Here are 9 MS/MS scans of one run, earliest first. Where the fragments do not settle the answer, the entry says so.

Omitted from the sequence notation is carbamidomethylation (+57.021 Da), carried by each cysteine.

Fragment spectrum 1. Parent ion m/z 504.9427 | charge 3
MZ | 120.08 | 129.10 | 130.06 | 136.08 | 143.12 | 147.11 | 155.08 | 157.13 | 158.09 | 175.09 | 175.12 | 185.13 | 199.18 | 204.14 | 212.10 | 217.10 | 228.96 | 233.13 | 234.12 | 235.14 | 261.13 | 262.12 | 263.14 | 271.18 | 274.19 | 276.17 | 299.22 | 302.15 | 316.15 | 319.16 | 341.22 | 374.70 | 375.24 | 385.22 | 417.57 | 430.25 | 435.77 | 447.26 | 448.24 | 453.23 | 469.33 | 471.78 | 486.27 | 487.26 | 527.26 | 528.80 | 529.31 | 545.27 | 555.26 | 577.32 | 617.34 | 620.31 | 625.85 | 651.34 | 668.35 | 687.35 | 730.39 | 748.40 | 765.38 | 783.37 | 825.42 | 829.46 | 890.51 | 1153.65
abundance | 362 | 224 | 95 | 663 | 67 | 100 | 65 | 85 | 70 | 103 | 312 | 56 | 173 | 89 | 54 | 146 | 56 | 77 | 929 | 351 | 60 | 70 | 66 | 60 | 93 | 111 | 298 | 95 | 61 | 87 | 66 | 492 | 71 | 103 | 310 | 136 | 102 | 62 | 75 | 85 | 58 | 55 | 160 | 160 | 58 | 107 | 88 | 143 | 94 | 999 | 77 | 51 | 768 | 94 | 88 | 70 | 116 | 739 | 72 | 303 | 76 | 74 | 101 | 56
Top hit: VYPPNLK(me)TENAPR
Match probability: 85%
Monoisotopic mass: 1511.8096 Da
Bonds covered: 7 of 12
Neutral mass: 1511.806 Da
Annotation:
136.08 Y immonium
158.09 y1-NH3
175.12 y1
235.14 a2
263.14 b2
385.22 y10+++
417.57 y11+++
471.78 y8++
528.80 b9++
577.32 y10++
617.34 y11-NH3++
625.85 y11++
687.35 y6
829.46 y7
1153.65 y10

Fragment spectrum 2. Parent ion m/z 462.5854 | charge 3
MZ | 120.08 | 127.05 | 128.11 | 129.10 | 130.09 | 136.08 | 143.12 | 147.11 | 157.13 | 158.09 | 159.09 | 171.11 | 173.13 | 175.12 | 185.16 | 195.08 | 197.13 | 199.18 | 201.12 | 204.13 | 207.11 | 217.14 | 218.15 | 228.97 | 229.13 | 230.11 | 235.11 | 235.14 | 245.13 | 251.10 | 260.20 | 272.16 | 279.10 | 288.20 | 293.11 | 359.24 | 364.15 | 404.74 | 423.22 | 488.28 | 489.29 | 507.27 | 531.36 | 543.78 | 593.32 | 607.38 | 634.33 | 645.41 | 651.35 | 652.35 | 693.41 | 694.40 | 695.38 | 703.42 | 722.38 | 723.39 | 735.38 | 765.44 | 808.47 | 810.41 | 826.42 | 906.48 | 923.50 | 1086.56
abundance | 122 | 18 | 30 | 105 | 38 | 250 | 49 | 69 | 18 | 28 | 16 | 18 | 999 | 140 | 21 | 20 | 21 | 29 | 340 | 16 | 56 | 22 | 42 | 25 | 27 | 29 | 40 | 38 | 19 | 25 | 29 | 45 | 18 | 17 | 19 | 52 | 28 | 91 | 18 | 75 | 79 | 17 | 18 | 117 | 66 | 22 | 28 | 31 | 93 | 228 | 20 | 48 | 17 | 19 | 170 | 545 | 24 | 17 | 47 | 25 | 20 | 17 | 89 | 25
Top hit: SLVYDYNTK(me)IR
Match probability: 90%
Monoisotopic mass: 1384.7351 Da
Bonds covered: 8 of 10
Neutral mass: 1384.734 Da
Annotation:
136.08 Y immonium
158.09 y1-NH3
173.13 a2
175.12 y1
201.12 b2
251.10 internal YD-CO
279.10 internal YD
288.20 y2
404.74 y6++
531.36 y4
543.78 y8++
593.32 y9++
645.41 y5
808.47 y6
923.50 y7
1086.56 y8

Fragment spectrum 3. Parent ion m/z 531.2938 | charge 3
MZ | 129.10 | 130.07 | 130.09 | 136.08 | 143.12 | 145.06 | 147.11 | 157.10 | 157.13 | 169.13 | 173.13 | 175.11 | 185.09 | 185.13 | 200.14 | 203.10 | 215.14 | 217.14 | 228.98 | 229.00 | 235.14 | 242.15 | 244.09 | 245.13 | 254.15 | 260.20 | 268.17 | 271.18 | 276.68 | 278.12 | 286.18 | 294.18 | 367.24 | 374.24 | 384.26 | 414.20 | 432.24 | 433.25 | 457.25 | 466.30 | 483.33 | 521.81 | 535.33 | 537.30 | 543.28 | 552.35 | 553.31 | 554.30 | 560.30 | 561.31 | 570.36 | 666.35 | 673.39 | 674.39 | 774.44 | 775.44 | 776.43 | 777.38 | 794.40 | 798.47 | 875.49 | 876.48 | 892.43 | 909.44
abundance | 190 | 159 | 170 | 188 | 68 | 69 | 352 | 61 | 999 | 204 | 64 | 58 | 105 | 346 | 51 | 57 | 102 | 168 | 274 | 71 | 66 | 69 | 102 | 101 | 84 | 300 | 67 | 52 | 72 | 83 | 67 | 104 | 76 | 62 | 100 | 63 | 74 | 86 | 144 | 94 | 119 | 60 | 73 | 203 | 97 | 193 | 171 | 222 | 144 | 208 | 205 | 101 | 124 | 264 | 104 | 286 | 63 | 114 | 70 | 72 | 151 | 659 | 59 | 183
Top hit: QK(me)IVSIDQEYNLK
Match probability: 90%
Monoisotopic mass: 1590.8617 Da
Bonds covered: 11 of 12
Neutral mass: 1590.860 Da
Annotation:
129.10 y1-H2O
130.09 y1-NH3
136.08 Y immonium
147.11 y1
254.15 b2-NH3
260.20 y2
271.18 b2
276.68 b5-H2O++
367.24 b3-NH3
374.24 y3
384.26 b3
466.30 b4-NH3
483.33 b4
537.30 y4
552.35 b5-H2O
570.36 b5
666.35 y5
777.38 y6-NH3
794.40 y6
798.47 b7
909.44 y7

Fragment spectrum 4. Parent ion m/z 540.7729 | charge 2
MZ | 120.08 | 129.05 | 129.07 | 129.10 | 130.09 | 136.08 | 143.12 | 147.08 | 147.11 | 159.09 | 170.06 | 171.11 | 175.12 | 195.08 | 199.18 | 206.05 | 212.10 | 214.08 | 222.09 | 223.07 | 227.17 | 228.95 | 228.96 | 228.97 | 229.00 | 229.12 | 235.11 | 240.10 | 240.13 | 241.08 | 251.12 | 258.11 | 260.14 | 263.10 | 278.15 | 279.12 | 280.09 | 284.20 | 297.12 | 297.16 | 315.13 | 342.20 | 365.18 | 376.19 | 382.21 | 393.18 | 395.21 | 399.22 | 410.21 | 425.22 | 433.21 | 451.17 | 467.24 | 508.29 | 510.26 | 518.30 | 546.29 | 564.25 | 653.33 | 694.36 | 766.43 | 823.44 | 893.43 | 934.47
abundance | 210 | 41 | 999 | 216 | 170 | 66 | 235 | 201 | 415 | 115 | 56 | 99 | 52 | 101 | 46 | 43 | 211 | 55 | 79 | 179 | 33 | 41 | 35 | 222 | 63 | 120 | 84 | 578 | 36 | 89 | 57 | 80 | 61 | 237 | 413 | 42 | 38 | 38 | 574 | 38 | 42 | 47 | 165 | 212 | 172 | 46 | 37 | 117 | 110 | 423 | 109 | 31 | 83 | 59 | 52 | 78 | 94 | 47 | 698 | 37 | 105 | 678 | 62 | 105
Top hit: none found
Neutral mass: 1079.531 Da

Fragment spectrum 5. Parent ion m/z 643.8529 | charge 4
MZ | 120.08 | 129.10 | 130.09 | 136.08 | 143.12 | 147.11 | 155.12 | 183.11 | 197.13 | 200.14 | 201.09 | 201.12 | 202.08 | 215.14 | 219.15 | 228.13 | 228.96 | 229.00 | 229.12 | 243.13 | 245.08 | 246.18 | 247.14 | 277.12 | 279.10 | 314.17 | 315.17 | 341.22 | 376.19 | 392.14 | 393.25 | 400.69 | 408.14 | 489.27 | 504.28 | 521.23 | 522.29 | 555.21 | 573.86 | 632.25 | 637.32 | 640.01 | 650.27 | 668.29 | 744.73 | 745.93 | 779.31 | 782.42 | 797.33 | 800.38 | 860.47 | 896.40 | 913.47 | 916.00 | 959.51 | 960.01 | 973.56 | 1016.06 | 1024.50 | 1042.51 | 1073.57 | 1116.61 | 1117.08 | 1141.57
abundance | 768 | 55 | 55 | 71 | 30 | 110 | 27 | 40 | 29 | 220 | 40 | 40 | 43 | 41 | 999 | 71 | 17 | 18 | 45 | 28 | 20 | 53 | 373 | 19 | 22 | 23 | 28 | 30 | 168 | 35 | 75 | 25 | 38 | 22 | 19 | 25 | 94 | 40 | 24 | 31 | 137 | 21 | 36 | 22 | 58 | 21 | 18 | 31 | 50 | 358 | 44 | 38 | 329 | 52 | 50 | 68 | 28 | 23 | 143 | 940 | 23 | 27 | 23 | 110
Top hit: NLLSNLSPQDRETAIK(me)FWQAVK
Match probability: 20%
Lower-ranked matches: NLLSNLSPQDRE(me)TAIKFWQAVK [5%]; NLLSNLSPQDR(me)ETAIKFWQAVK [5%]
The site of the modification is ambiguous.
Neutral mass: 2571.382 Da
Annotation for the leading candidate:
120.08 F immonium
129.10 y1-H2O
130.09 y1-NH3
147.11 y1
200.14 a2
228.13 b2
246.18 y2
315.17 internal LSN
341.22 b3
640.01 y16+++
744.73 y19+++
745.93 y12++
782.42 y20+++
916.00 y15++
959.51 y16++
960.01 y16++ M+1
1016.06 y17++
1116.61 y19++

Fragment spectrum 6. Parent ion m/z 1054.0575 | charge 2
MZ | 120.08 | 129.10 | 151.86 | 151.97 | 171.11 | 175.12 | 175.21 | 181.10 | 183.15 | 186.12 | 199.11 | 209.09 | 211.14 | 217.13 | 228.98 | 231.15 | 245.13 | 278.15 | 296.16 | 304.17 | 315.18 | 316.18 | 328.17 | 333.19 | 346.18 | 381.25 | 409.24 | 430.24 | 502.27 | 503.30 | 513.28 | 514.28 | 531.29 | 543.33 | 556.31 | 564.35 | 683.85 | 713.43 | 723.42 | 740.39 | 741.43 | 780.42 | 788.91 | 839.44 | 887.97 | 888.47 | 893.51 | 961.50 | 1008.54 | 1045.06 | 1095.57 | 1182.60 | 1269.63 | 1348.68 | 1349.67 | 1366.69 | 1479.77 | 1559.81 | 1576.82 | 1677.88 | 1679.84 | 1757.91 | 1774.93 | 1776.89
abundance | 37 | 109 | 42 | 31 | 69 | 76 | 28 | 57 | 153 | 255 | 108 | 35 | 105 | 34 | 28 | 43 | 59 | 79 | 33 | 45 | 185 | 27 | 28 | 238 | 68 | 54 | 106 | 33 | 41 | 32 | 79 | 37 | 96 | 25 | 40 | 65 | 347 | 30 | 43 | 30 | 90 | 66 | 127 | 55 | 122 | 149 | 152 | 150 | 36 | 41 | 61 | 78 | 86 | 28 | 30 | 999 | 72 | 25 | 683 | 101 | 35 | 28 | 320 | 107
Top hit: unknown
Neutral mass: 2106.100 Da

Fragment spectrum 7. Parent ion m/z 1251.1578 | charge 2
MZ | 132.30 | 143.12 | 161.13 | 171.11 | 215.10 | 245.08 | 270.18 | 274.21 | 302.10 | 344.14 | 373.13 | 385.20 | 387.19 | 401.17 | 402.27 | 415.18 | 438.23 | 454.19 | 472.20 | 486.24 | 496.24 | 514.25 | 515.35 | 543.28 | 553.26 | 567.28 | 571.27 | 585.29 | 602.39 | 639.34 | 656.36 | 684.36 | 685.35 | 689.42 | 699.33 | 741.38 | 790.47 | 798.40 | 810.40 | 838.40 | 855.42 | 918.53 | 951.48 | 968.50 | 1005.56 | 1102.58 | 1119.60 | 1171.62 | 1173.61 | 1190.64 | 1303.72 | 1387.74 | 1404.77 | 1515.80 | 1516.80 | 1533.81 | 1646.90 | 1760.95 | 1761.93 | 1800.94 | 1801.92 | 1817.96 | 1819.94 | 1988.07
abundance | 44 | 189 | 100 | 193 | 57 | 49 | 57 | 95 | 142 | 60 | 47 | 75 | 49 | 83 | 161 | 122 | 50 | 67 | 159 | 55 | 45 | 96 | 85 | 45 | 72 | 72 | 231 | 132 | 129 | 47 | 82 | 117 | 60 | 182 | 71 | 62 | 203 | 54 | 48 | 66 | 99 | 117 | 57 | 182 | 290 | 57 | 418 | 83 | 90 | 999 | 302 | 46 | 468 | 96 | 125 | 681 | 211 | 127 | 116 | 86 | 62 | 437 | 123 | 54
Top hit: AVVDEGIGNIETIANSQNSSLQLK selected as M+1
Match probability: 85%
Monoisotopic mass: 2499.2817 Da
Bonds covered: 9 of 23
Neutral mass: 2500.301 Da (M+1 peak)
Annotation:
143.12 a2
171.11 b2
270.18 b3
385.20 b4
496.24 b5-H2O
514.25 b5
543.28 a6
553.26 b6-H2O
571.27 b6
656.36 a7
684.36 b7
741.38 b8
838.40 b9-NH3
855.42 b9
951.48 b10-NH3
968.50 b10

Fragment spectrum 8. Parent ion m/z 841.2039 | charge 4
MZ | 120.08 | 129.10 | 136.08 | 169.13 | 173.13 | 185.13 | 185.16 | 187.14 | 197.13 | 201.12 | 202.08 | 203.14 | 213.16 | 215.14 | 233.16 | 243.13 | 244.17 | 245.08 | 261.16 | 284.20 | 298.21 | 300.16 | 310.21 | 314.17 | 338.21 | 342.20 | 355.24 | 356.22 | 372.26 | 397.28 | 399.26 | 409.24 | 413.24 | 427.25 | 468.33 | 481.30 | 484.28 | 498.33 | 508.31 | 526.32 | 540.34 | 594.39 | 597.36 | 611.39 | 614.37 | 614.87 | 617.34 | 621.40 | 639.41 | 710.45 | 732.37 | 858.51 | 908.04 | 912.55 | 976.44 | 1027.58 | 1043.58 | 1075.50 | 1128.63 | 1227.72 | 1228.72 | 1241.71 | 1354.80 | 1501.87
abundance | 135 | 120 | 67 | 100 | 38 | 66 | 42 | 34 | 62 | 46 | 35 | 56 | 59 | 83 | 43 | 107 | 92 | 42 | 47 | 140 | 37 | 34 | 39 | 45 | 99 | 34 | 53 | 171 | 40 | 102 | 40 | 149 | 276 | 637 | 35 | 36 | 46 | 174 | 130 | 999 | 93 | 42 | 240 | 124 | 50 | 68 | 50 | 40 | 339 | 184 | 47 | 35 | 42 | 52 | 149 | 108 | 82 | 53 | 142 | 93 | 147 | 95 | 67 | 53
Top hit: KNNFLDENVSDATVVTLFLLTN(deam)ANELLKPK
Match probability: 85%
Monoisotopic mass: 3360.7817 Da
Bonds covered: 12 of 29
Neutral mass: 3360.786 Da
Annotation:
120.08 F immonium
129.10 y1-H2O
244.17 y2
355.24 y3-NH3
372.26 y3
617.34 b5
710.45 y6-NH3
732.37 b6
858.51 y15++
908.04 y16++
912.55 y8
1027.58 y9
1128.63 y10
1241.71 y11
1354.80 y12
1501.87 y13

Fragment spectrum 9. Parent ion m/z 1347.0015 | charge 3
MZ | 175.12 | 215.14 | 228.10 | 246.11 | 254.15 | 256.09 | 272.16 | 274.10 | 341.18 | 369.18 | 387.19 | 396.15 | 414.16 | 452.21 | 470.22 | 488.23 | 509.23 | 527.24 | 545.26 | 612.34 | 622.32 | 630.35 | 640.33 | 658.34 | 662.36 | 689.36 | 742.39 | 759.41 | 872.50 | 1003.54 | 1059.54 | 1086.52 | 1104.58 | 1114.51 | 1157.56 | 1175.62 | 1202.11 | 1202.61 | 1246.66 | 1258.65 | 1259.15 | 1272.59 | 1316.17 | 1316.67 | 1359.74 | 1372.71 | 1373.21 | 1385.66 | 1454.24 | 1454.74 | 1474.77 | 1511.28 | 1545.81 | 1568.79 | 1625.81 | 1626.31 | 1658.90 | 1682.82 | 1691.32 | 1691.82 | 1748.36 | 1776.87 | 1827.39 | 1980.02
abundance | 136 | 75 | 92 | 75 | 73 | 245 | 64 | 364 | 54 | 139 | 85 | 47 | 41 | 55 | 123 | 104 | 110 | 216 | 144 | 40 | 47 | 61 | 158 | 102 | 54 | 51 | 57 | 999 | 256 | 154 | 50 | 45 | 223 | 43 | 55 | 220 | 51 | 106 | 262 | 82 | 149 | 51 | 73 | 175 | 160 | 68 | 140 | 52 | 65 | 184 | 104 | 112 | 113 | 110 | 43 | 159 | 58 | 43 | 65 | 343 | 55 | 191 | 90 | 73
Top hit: DGTLTGIVDDLYIDLGAASHGTYLADIAATM(ox)LPGPYSVR
Match probability: 25%
Lower-ranked matches: DGTLTGIVDDLYIDLGAASHGTYLADIAATMLP(ox)GPYSVR [10%]
The site of the modification is ambiguous.
Neutral mass: 4037.983 Da
Annotation for the leading candidate:
175.12 y1
246.11 a3
254.15 internal GTL-H2O
256.09 b3-H2O
272.16 internal GTL
274.10 b3
369.18 b4-H2O
387.19 b4
470.22 b5-H2O
488.23 b5
527.24 b6-H2O
545.26 b6
630.35 a7
640.33 b7-H2O
658.34 b7
1682.82 y32-NH3++
1691.32 y32++

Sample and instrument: The sample: organism: Metallosphaera javensis; material: whole cells; treatment: none (host monoculture). Enzyme used for proteolysis: trypsin. Instrument: Orbitrap Exploris 480, HCD.